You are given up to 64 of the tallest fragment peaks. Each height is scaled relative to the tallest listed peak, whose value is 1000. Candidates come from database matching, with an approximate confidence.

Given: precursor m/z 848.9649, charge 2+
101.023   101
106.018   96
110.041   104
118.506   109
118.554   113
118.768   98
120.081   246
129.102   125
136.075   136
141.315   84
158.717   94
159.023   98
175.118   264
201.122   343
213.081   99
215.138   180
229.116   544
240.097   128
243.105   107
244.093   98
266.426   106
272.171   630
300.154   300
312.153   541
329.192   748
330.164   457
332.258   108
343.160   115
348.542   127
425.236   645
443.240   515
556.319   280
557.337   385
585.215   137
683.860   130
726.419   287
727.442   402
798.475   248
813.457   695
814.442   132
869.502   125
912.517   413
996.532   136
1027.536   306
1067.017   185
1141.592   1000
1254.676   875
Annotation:
y1	175.118
y3	329.192
y4	443.240
y5	556.319
y7	726.419
y8	813.457
y9	912.517
y10	1027.536
b2	229.116
b3	330.164
b11	1141.592
b12	1254.676
b3-H2O	312.153
b4-H2O	425.236
a2	201.122
internal-IT	215.138
internal-LND	343.160
Match: DITILNDVSGIINPGR [0.99]
Mods: none
Theoretical neutral mass: 1695.9155 Da
Error: -0.2 ppm
Intensity explained: 62%
Bonds covered: 10 of 15
Neutral mass: 1695.915 Da
Residues whose order the peaks leave open: D1-I2, I4-N6, G10-I11, P14-G15
Likely also present: DLAVQFGMLDPDEQDAAGIPLTAR (3+), giving b3 300.154, y5 557.337, y7 727.442, y8 798.475

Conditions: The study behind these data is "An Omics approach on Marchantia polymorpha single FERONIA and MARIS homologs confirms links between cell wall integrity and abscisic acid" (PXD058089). The sample was prepared from Marchantia polymorpha. Experimental condition: run type: fraction series; material: thallus with rhizoids; pooled conditions: Tak-1, Tak-2, Mpfer-1, Mpmri-1; extract: strong cation exchange fractionation; fraction: SCX fraction 6. Cleaved with trypsin. Instrument: Q Exactive Plus; fragmentation: HCD.